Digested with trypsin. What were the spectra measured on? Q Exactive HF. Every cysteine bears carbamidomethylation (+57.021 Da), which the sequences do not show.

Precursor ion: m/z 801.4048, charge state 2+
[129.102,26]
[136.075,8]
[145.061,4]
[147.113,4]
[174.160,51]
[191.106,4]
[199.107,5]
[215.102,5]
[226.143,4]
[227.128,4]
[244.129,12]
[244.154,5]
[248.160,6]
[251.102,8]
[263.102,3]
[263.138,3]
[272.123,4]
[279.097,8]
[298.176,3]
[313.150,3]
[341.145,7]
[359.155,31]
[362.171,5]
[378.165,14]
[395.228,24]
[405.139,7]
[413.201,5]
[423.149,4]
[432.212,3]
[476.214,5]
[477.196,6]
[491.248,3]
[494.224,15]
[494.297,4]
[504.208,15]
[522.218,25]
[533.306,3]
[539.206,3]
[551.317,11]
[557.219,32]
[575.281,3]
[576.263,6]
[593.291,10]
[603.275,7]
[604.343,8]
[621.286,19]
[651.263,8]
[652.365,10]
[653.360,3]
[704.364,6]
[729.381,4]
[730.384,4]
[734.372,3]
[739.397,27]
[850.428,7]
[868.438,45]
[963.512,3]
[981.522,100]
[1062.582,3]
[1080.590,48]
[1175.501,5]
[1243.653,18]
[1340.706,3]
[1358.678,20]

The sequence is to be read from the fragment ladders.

The neutral mass calculated from the precursor m/z 801.4048 and charge 2+ is 1600.795 Da.

y ladder from the C-terminus, baseline water + proton = 19.018:
y1 147.113: +128.095 = K
y2 248.160: +101.047 = T
y3 395.228: +147.068 = F
y4 494.297: +99.069 = V
y5 551.317: +57.020 = G
y6 652.365: +101.048 = T
y7 739.397: +87.032 = S
y8 868.438: +129.041 = E
y9 981.522: +113.084 = L/I
y10 1080.590: +99.068 = V
y11 1243.653: +163.063 = Y
y12 1358.678: +115.025 = D
Mass difference, last y ion to MH+: 243.12 = perhaps D + K, or R + S (order unknown)

b ions: N-terminus first, starting mass one proton (1.007):
b2 145.061: +144.054 = perhaps G + S (order unknown)
b3 244.129: +99.068 = V
b4 359.155: +115.026 = D
b5 522.218: +163.063 = Y
b6 621.286: +99.068 = V
b7 734.372: +113.086 = L/I

That gives [144.054]VDYVLESTGVFTK; these steps do not settle the rest. L = Leu or Ile.

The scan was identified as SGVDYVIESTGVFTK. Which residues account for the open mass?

SG accounts for the 144.054 gap (calc. 144.053).
Total: 1600.798 Da calculated, 1600.795 Da from the precursor.

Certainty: confident
Interpreted peaks:
  129.102 y1-18
  136.075 immonium Y
  145.061 b2
  147.113 y1
  215.102 int. VD
  244.129 b3
  248.160 y2
  251.102 int. DY-28
  263.138 int. YV
  272.123 int. GVD
  279.097 int. DY
  341.145 b4-18
  359.155 b4
  378.165 int. VDY
  395.228 y3
  491.248 int. DYVI
  494.224 a5
  494.297 y4
  504.208 b5-18
  522.218 b5
  533.306 y5-18
  551.317 y5
  593.291 a6
  603.275 b6-18
  621.286 b6
  652.365 y6
  729.381 y13^2+
  734.372 b7
  739.397 y7
  850.428 y8-18
  868.438 y8
  963.512 y9-18
  981.522 y9
  1062.582 y10-18
  1080.590 y10
  1243.653 y11
  1358.678 y12